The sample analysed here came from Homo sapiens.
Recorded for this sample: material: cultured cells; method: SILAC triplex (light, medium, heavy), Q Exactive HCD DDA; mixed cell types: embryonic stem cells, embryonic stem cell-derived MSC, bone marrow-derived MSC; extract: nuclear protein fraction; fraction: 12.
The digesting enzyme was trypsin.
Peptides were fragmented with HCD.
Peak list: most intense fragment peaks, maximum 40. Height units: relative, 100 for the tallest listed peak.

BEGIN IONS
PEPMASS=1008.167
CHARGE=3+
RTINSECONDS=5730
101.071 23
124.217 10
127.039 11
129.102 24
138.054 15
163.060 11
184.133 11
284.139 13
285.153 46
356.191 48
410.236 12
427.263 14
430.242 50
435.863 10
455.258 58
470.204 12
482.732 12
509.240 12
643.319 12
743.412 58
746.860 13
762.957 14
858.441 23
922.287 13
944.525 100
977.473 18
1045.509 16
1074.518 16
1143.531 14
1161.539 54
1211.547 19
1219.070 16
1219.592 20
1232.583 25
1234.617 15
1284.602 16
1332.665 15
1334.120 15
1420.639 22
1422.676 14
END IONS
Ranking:
  GVQAVMGYKPGSGVVTASTASSEN[Deamidated]GAGKPWK | probable
PTMs: deamidation on N24; Formula: C131H208N36O44S; Calculated mass: 3021.4866 Da; Intensity explained: 52%; Bonds covered: 10 of 30; From protein: Large subunit GTPase 1 homolog (LSG1, Q9H089); Location: 608-638; Species: Homo sapiens; Neutral mass: 3021.479 Da
Marked peaks: 430.24 [y3], 743.41 [y7], 858.44 [y8], 1074.52 [y10], 1161.54 [y11], 1232.58 [y12], 285.15 [b3], 356.19 [b4], 455.26 [b5], 643.32 [b7], 1143.53 [y11-H2O], 129.10 [a2], 427.26 [a5], 284.14 [internal-PW], 101.07 [imm. Q]